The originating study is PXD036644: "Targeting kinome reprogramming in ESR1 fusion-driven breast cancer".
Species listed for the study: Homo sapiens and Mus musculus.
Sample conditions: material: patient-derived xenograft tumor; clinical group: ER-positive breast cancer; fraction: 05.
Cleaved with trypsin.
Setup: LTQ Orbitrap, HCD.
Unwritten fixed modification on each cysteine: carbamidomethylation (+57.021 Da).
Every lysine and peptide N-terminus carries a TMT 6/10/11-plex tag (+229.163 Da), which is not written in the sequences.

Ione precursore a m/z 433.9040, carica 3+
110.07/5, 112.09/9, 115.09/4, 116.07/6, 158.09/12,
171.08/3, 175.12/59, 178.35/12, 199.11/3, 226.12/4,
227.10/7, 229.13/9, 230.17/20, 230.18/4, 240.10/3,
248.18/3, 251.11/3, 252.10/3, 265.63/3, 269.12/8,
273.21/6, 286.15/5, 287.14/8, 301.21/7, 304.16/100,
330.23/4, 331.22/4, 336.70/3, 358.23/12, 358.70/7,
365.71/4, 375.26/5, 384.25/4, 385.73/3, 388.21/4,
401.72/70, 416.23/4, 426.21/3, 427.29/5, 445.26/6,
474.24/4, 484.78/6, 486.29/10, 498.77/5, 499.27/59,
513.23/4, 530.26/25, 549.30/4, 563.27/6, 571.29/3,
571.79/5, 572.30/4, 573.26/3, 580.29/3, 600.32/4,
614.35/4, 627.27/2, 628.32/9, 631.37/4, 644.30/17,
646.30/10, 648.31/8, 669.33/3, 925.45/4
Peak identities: 175.12 (y1) | 304.16 (y2) | 530.26 (y4) | 265.63 (y4++) | 358.23 (b1) | 486.29 (b2) | 614.35 (b3) | 385.73 (b4++) | 498.77 (b6++) | 158.09 (y1-NH3) | 286.15 (y2-H2O) | 287.14 (y2-NH3) | 513.23 (y4-NH3) | 669.33 (y5-NH3) | 925.45 (y7-NH3) | 330.23 (a1) | 199.11 (internal PE-CO) | 227.10 (internal PE) | 112.09 (R-NH3 immonium) | 230.17 (cleaved tag)
Best candidate: QQQRPEER, 0.99
Modified residues: only the fixed ones; Formula: C50[13C]4H91N18[15N]O18; Calculated mass: 1298.6894 Da; Mass error: +0.6 ppm; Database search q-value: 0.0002; Protein: Leukocyte-associated immunoglobulin-like receptor 1 (Lair1, Q8BG84); Observed mass: 1298.690 Da